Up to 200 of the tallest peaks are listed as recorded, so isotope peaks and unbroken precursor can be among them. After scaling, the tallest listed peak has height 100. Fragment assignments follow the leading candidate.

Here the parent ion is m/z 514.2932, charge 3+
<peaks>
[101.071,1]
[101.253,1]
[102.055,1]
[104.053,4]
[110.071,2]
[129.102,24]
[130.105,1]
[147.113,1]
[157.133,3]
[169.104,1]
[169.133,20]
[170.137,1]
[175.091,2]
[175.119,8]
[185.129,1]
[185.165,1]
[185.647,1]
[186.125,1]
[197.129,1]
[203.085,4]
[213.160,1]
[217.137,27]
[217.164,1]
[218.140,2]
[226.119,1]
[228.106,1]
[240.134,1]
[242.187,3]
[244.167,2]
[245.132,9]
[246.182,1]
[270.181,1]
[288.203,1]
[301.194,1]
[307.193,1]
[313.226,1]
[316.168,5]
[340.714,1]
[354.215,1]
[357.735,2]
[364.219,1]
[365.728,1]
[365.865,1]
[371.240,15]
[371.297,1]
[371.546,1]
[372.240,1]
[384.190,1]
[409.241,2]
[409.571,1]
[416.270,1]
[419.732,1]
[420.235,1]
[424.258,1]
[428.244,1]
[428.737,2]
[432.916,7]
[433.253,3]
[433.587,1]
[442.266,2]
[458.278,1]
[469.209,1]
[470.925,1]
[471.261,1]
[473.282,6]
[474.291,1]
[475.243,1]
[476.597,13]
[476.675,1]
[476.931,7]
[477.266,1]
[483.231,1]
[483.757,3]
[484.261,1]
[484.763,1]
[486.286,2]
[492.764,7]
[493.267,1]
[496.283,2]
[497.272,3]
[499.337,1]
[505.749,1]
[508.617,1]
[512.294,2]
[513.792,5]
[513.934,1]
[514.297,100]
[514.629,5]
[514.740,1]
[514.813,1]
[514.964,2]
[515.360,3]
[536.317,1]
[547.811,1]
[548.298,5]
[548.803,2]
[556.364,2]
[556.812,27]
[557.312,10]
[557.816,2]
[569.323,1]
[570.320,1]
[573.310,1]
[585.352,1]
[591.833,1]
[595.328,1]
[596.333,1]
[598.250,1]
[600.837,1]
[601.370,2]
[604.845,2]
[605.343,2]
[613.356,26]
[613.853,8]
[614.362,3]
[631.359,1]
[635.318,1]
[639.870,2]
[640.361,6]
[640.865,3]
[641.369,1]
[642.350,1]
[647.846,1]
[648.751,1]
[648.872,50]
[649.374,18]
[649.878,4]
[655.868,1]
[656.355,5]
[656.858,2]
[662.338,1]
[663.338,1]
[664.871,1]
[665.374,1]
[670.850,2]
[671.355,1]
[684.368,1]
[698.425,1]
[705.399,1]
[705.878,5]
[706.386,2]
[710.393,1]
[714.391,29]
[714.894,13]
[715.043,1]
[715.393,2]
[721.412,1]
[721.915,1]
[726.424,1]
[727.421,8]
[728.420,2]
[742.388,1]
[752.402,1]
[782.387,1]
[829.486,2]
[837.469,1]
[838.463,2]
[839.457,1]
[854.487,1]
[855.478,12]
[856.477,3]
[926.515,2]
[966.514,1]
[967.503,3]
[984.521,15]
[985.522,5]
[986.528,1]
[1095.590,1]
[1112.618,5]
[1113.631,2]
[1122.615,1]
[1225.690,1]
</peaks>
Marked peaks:
101.071	Imm-Q
102.055	Imm-E
104.053	Imm-M
157.133	internal-AL-CO
169.133	internal-PV-CO
170.137	internal-PV-CO iso1
175.091	internal-MA-CO
175.119	y_1
185.129	internal-AL
186.125	y_3^2
197.129	internal-PV
203.085	internal-MA
217.137	a_2
218.140	a_2 iso1
242.187	internal-LK
245.132	b_2
307.193	y_6^2
316.168	b_3
354.215	y_3-NH3
371.240	y_3
372.240	y_3 iso1
409.241	y_11^3
419.732	y_8-NH3^2
420.235	y_8-NH3^2 iso1
428.244	y_8^2
432.916	y_12^3
433.253	y_12^3 iso1
433.587	y_12^3 iso2
442.266	internal-ALKE
476.597	y_13^3
476.931	y_13^3 iso1
477.266	y_13^3 iso2
483.757	y_9-H2O^2
484.261	y_9-H2O^2 iso1
484.763	y_9-H2O^2 iso2
492.764	y_9^2
493.267	y_9^2 iso1
499.337	y_4
508.617	precursor-NH3^3
547.811	y_10-H2O^2
548.298	y_10-NH3^2
548.803	y_10-NH3^2 iso1
556.812	y_10^2
557.312	y_10^2 iso1
557.816	y_10^2 iso2
604.845	y_11-NH3^2
605.343	y_11-NH3^2 iso1
613.356	y_11^2
613.853	y_11^2 iso1
639.870	y_12-H2O^2
640.361	y_12-NH3^2
640.865	y_12-NH3^2 iso1
641.369	y_12-NH3^2 iso2
648.872	y_12^2
649.374	y_12^2 iso1
649.878	y_12^2 iso2
705.878	y_13-NH3^2
706.386	y_13-NH3^2 iso1
710.393	y_7-NH3
714.391	y_13^2
714.894	y_13^2 iso1
715.393	y_13^2 iso2
727.421	y_7
728.420	y_7 iso1
855.478	y_8
856.477	y_8 iso1
966.514	y_9-H2O
967.503	b_9-H2O
984.521	y_9
985.522	y_9 iso1
986.528	y_9 iso2
1095.590	y_10-NH3
1112.618	y_10
1113.631	y_10 iso1
1225.690	y_11
Proposed peptides:
1. IMALKEQNGGKPVR (99%)
Molecular formula: C66H117N21O19S
Theoretical neutral mass: 1539.8555 Da
Precursor mass error: +1.5 ppm
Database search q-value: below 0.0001
Species: Akkermansia muciniphila
Stretches of unproven order: P12-V13

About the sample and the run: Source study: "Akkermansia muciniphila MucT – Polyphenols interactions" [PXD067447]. Sample origin: Akkermansia muciniphila ATCC BAA-835. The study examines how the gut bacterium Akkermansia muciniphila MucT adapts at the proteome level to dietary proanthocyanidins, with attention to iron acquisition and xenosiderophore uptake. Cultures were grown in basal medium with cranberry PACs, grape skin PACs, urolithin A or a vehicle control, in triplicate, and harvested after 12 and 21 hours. Digestion protease: trypsin. Measured on Orbitrap Exploris 480 (HCD).